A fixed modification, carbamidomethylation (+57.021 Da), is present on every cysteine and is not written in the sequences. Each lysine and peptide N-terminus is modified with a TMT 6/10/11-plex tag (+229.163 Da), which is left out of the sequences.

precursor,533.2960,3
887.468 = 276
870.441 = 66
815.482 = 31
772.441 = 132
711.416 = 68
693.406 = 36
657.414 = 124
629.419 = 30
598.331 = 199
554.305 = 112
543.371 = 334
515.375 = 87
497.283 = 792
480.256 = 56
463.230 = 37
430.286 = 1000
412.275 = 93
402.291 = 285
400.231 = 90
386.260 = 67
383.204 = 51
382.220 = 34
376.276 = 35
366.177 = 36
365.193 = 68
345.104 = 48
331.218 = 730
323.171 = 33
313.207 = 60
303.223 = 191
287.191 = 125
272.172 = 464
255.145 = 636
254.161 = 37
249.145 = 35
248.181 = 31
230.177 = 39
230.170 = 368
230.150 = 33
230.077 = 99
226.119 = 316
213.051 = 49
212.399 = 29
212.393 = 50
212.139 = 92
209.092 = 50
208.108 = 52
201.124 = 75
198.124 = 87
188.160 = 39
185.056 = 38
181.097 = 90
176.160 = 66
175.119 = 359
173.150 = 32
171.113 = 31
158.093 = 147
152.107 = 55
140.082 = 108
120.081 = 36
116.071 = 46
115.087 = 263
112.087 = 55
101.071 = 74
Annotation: immonium Q at 101.07 | immonium R-NH3 at 112.09 | y1-NH3 at 158.09 | y1 at 175.12 | int PQ-CO at 198.12 | int PQ at 226.12 | int ND at 230.08 | cleaved tag at 230.17 | y4^2 at 249.15 | y2-H2O at 254.16 | y2-NH3 at 255.15 | y2 at 272.17 | a1 at 303.22 | int PQP at 323.17 | b1 at 331.22 | int NDD at 345.10 | y3-H2O at 382.22 | y3-NH3 at 383.20 | y3 at 400.23 | a2 at 402.29 | b2-H2O at 412.28 | b2 at 430.29 | y4-NH3 at 480.26 | y4 at 497.28 | a3 at 515.38 | b3 at 543.37 | y5 at 598.33 | a4 at 629.42 | b4 at 657.41 | y6-H2O at 693.41 | y6 at 711.42 | b5 at 772.44 | b6-NH3 at 870.44 | b6 at 887.47
Proposed sequence: TVINDDLTPQPR
Probability correct: 0.99
Alternatives: -
Modifications: only the fixed ones | Molecular formula: C66[13C]4H117N18[15N]O23 | Theoretical neutral mass: 1596.8674 Da | Error: -0.8 ppm | Matched intensity: 80% | Backbone bonds with an ion: 11 of 11 | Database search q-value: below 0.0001 | Stretches of unproven order: none

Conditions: Sample origin: Drosophila melanogaster. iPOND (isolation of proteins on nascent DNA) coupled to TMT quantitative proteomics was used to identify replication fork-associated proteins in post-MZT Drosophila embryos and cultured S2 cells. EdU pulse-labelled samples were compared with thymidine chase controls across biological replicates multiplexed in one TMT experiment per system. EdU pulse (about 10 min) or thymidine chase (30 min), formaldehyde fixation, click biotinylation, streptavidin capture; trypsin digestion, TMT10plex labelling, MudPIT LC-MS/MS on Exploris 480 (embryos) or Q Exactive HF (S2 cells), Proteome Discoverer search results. The sample: material: whole embryos; time: 3-5 h after egg laying (post-MZT); extract: iPOND streptavidin pull-down of EdU-labelled nascent chromatin; multiplexed conditions: EdU pulse and thymidine chase replicates. Protease: trypsin. Fragmented using HCD.